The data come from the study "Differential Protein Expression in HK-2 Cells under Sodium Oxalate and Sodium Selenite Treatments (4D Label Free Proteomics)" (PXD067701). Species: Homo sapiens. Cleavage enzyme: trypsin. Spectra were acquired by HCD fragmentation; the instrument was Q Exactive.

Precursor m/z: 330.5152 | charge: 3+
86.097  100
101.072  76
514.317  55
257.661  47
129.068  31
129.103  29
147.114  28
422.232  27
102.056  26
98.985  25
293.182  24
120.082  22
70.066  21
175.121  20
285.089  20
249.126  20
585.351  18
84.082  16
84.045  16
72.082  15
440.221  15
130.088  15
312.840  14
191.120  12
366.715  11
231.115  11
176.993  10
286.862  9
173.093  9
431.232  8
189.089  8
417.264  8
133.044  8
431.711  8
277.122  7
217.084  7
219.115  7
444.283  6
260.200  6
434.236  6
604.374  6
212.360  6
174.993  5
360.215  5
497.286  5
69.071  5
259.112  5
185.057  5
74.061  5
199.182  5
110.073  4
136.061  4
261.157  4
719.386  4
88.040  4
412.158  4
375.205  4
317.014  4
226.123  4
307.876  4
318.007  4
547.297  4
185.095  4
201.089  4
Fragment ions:
  175.121 y1 +R
  417.264 y3 +NK
  514.317 y4 +P
  257.661 y4²⁺
  585.351 y5 +A
  293.182 y5²⁺
  366.715 y6²⁺ +F
  431.232 y7²⁺ +E
  129.068 b2 +GA
  497.286 y4-NH3
  422.232 y7-H2O²⁺
  101.072 a2
  173.093 int(AE-CO)
  191.120 int(FA-CO)
  201.089 int(AE)
  219.115 int(FA)
  249.126 int(EF-CO)
  259.112 int(EF-H2O)
  277.122 int(EF)
  70.066 Imm-P
  84.045 Imm-E-H2O
  84.082 Imm-K-NH3
  102.056 Imm-E
  120.082 Imm-F
Sequence: GAEFAPNKR (confidence 99%)
Modified residues: none; Precursor error: +14.9 ppm; Share of listed intensity explained: 53%; Cleavages seen: 6 of 8; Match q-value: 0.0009; Specificity: one end was not made by the enzyme; Residues whose order the peaks leave open: G1-A2, N7-K8